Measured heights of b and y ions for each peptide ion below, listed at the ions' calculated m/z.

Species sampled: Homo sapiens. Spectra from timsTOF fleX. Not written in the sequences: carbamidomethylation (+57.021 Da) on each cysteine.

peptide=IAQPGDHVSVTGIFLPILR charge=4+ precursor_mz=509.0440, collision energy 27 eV
249.674/100 y4++
313.187/71 b3
498.340/98 y4
582.288/71 b6
611.424/65 y5
758.492/48 y6
860.991/43 y16++
1029.646/54 y9
1162.585/58 b12

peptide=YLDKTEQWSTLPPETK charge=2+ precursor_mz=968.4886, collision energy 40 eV
571.309/78 y5
684.393/40 y6
785.440/51 y7
1064.505/63 b8
1186.610/13 y10
1365.668/100 b11

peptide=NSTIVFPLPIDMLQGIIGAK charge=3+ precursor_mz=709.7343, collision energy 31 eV
388.255/27 y4
416.214/34 b4
515.282/25 b5
558.361/16 y6
628.358/100 y12++
662.351/68 b6
686.420/68 y7
733.426/40 y14++
759.404/6 b7
799.504/6 y8
806.960/39 y15++
872.488/25 b8
930.544/20 y9
1045.571/22 y10
1158.655/13 y11
1255.708/25 y12

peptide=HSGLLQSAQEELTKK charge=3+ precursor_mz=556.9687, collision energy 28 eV
376.255/61 y3
395.204/81 b4
438.245/68 y7++
473.764/88 y8++
489.340/44 y4
508.288/100 b5
517.280/95 y9++
618.382/46 y5
636.346/46 b6
722.904/36 y13++
723.378/69 b7
747.425/68 y6
766.420/64 y14++
794.416/22 b8
875.483/88 y7
922.474/90 b9
946.520/66 y8
1033.552/37 y9
1161.611/59 y10
1180.559/54 b11